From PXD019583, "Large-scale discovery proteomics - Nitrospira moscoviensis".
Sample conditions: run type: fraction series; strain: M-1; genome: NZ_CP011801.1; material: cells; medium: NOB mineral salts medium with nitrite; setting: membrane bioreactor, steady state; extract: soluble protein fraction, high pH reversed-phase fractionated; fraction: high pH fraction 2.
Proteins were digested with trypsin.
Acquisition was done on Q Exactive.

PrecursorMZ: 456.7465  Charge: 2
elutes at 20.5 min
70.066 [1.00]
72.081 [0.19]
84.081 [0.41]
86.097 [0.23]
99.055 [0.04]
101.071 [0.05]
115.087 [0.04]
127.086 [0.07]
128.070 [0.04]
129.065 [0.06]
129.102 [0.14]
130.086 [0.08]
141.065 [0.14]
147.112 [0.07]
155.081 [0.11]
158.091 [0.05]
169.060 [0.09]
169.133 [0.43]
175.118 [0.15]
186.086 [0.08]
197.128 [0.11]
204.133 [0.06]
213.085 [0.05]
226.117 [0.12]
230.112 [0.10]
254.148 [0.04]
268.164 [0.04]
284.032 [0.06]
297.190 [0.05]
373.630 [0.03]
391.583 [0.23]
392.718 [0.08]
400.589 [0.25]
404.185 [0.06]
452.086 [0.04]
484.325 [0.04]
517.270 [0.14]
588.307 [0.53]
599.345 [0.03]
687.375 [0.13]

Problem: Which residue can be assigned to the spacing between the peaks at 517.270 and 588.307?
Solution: A gap of 71.037 fits alanine (A), residue mass 71.037.

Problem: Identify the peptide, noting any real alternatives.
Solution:
- AGPVALNDR, 99%

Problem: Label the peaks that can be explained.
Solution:
m/z 175.118: y1+
m/z 404.185: y3+
m/z 517.270: y4+
m/z 588.307: y5+
m/z 687.375: y6+
m/z 392.718: y7++
m/z 129.065: b2+
m/z 226.117: b3+
m/z 158.091: y1-NH3+
m/z 101.071: a2+
m/z 127.086: internal GP-CO
m/z 155.081: internal GP
m/z 169.133: internal PV-CO
m/z 197.128: internal PV
m/z 254.148: internal GPV
m/z 268.164: internal PVA
m/z 70.066: immonium P
m/z 72.081: immonium V
m/z 86.097: immonium L/I

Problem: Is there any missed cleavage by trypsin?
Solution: Count: 0.